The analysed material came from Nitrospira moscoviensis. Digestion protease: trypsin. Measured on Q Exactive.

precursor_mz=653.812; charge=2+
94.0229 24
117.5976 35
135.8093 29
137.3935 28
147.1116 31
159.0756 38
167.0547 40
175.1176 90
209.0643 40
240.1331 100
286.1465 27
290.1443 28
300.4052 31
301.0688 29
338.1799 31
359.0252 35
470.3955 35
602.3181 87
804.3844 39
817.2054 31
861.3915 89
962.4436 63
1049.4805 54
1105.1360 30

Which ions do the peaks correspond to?
159.0756 (b2) | 175.1176 (y1) | 240.1331 (b3-H2O) | 290.1443 (y2) | 602.3181 (y5) | 804.3844 (y7) | 861.3915 (y8) | 962.4436 (y9) | 1049.4805 (y10)

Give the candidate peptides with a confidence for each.
GTVSTGSDAQLDR
Probability correct: 0.99